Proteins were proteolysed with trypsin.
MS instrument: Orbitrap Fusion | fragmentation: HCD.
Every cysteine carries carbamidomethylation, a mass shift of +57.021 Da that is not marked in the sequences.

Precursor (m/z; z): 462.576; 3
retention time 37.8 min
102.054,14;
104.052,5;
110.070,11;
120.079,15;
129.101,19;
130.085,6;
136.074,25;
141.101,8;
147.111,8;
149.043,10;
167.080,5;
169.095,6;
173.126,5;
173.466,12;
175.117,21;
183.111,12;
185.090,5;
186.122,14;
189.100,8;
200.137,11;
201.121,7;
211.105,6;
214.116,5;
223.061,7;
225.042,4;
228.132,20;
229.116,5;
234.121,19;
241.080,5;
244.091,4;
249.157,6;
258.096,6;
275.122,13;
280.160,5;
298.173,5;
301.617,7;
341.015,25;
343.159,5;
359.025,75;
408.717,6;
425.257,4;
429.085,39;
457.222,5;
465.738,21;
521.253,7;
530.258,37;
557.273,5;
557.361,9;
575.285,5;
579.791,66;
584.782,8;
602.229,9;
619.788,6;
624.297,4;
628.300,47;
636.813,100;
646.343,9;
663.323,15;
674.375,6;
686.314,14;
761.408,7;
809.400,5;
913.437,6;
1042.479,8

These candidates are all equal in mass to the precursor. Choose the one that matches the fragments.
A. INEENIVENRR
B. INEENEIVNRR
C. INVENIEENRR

C: INVENIEENRR. Matched b and y ion counts: 4 for A, 4 for B and 7 for C.

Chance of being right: 0.99
Labelled peaks: imm(E) = 102.054; y1 = 175.117; internal NV-28 = 186.122; a2 = 200.137; internal VE-28 = 201.121; b2-17 = 211.105; internal NV = 214.116; b2 = 228.132; internal VE = 229.116; internal EN = 244.091; internal NVE = 343.159; y6(2+) = 408.717; y7-17(2+) = 457.222; y7(2+) = 465.738; y8-18(2+) = 521.253; y8(2+) = 530.258; y4-17 = 557.273; y9(2+) = 579.791; y10-17(2+) = 628.300; y10(2+) = 636.813; y5-17 = 686.314; y7-17 = 913.437; y8-17 = 1042.479